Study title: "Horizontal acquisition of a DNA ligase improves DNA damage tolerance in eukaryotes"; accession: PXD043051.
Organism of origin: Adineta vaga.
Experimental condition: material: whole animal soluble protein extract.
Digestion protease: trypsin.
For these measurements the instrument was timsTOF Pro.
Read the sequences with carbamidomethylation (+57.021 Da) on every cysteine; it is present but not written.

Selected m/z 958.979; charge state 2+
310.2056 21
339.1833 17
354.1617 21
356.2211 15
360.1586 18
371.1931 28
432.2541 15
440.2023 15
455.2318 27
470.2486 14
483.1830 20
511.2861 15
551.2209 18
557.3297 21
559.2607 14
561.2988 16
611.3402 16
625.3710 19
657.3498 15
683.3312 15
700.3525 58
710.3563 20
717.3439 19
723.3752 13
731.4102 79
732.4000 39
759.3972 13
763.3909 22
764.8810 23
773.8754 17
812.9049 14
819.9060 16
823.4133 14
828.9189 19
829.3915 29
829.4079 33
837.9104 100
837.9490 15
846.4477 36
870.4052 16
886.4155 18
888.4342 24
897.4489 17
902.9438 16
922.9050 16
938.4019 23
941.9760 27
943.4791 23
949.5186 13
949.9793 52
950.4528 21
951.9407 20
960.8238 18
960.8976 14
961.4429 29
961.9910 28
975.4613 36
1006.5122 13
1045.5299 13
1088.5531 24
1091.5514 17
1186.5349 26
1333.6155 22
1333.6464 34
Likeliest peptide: LEQTLDELEGN(+0.98)LEREK
Probability correct: 0.40
Alternatives: LEQTLDEIEGN(+0.98)LEREK (confidence 0.40)
Neutral mass: 1915.943 Da
Peak annotations under the best match:
m/z 354.1617: b(3)-NH3
m/z 371.1931: b(3)
m/z 432.2541: y(3)
m/z 561.2988: y(4)
m/z 657.3498: y(5)-NH3
m/z 683.3312: b(6)-NH3
m/z 700.3525: b(6)
m/z 764.8810: y(13)-H2O++
m/z 773.8754: y(13)++
m/z 812.9049: b(14)-NH3++
m/z 828.9189: y(14)-H2O++
m/z 829.3915: b(7)
m/z 829.4079: y(7)-NH3
m/z 837.9104: y(14)++
m/z 846.4477: y(7)
m/z 949.9793: prec-H2O++
m/z 950.4528: prec-NH3++
m/z 975.4613: y(8)
m/z 1088.5531: y(9)